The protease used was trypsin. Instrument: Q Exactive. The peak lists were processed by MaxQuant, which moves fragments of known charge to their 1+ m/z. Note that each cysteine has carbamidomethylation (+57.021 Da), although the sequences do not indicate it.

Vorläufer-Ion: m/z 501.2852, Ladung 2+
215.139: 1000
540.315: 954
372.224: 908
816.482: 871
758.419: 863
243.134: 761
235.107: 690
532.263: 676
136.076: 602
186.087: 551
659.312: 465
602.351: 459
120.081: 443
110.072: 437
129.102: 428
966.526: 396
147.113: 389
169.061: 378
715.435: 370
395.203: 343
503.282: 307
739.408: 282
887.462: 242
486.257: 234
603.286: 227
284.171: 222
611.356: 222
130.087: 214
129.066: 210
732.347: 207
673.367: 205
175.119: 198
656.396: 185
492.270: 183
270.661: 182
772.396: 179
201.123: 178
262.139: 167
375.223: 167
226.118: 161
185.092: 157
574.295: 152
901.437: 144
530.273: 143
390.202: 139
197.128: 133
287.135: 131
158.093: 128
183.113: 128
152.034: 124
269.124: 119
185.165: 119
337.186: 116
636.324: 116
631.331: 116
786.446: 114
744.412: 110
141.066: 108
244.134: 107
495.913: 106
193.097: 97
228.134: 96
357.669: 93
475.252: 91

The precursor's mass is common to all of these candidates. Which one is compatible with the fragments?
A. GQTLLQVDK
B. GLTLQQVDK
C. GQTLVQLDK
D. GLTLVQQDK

C fits best. b and y ions matched in the spectrum: 7 for A, 2 for B, 9 for C and 3 for D.

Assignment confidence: confident, 99%
Peak annotations: 129.10 = y1-H2O, 130.09 = y1-NH3, 147.11 = y1, 158.09 = a2, 169.06 = b2-NH3, 186.09 = b2, 262.14 = y2, 269.12 = b3-H2O, 287.14 = b3, 375.22 = y3, 486.26 = y4-NH3, 503.28 = y4, 602.35 = y5, 715.44 = y6, 816.48 = y7